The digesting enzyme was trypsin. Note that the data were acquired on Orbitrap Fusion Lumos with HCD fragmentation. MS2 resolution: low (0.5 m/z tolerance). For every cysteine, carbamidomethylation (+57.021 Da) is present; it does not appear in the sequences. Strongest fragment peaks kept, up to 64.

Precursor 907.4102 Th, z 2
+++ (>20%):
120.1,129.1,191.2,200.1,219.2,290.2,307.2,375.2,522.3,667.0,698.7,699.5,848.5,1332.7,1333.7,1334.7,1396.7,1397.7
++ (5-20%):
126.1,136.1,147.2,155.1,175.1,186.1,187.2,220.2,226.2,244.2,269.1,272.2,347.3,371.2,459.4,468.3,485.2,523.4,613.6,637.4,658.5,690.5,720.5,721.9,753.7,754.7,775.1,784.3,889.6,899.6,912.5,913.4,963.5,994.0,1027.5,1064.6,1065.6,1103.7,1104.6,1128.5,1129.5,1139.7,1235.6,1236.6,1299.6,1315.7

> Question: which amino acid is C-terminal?
Arginine (R)

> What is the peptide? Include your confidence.
* AFAQPGNTDQM(ox)DFSLR, probability 99%

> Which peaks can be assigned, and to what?
175.1  y1
375.2  y3
522.3  y4
637.4  y5
784.3  y6
912.5  y7
1027.5  y8
1128.5  y9
1299.6  y11
1396.7  y12
219.2  b2
290.2  b3
272.2  b3-H2O
191.2  a2
120.1  Imm-F
523.4  y4 isotope
913.4  y7 isotope
1129.5  y9 isotope
1397.7  y12 isotope

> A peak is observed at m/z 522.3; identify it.
The peak at m/z 522.3 is y4: the last 4 residues (FSLR), charge 1+.

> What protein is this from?
glutamyl aminopeptidase (A0A913XSS9), residues 324 to 339; number of other genes with the same peptide: 2.

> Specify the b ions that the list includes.
b2 and b3.

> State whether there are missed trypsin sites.
None were missed.